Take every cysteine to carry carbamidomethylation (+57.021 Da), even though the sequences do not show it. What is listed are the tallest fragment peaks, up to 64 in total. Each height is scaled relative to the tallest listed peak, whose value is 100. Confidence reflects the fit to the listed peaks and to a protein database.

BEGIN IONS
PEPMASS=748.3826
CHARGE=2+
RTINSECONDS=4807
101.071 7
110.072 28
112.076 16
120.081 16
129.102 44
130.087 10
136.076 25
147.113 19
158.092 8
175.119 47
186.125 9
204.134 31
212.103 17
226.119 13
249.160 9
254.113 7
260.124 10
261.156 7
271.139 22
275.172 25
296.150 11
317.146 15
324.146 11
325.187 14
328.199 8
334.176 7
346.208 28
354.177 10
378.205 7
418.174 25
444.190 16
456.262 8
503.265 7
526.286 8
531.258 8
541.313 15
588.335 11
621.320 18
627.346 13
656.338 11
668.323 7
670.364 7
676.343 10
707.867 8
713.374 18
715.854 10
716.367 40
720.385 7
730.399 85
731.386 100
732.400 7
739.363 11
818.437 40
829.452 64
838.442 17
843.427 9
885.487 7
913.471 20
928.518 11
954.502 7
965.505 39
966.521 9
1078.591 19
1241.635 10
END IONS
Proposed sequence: K[Formyl]NM[Oxidation]LFSGTNIAAGK (likely); [Formyl]-KNM[Oxidation]LFSGTNIAAGK (unlikely)
The fragments leave the site open.
Observed mass: 1494.751 Da
Assignments (best match): 120.081 (F immonium); 129.102 (a1); 130.087 (y1-NH3); 147.113 (y1); 186.125 (y2-H2O); 204.134 (y2); 254.113 (b2-NH3); 271.139 (b2); 275.172 (y3); 328.199 (y4-H2O); 346.208 (y4); 354.177 (b3-CH4SO); 418.174 (b3); 503.265 (a4); 531.258 (b4); 818.437 (y9); 965.505 (y10); 1078.591 (y11)

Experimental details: The sample was sourced from Mus musculus. Conditions of this sample: genotype: wild type; material: skeletal muscle; extract: integral membrane fraction (carbonate-extracted); time: adult. Digestion protease: trypsin.